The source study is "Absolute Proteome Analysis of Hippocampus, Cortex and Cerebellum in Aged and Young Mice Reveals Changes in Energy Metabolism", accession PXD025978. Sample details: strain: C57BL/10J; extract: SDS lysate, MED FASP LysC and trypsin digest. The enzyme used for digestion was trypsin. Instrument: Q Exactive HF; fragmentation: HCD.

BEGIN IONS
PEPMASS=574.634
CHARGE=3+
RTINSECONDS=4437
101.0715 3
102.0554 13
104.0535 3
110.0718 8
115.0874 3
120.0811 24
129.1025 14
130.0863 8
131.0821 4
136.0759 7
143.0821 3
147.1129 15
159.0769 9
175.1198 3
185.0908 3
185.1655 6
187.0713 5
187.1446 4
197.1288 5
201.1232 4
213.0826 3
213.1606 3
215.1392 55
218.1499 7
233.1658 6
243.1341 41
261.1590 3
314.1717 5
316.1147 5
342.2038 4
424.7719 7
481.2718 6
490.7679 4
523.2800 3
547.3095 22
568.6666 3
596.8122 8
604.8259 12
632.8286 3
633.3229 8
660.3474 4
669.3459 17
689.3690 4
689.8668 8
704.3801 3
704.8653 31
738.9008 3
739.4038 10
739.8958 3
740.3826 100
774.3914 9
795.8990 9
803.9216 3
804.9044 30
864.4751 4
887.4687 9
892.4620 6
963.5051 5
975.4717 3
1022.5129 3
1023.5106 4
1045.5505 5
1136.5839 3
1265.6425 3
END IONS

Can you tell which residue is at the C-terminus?
That is arginine (R).

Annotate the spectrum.
Q immonium at 101.07, E immonium at 102.06, internal AA-CO at 115.09, Y immonium at 136.08, internal AA at 143.08, y1 at 175.12, internal LS at 201.12, a2 at 215.14, b2 at 243.13, b3 at 314.17, internal AED at 316.11, y8²⁺ at 490.77, y9²⁺ at 547.31, y10²⁺ at 604.83, y11²⁺ at 669.35, y12²⁺ at 704.87, y13²⁺ at 740.38, b14²⁺ at 774.39, y14-H2O²⁺ at 795.90, y14²⁺ at 804.90, y7-NH3 at 892.46, y8-NH3 at 963.51

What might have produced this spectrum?
LEAAEDIAYQLSRSR
Certainty: 99%

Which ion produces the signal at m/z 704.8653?
The peak at m/z 704.8653 comes from y12²⁺, that is, the last 12 residues (AEDIAYQLSRSR), charge 2+.

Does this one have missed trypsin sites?
1; cleavage was missed after R13.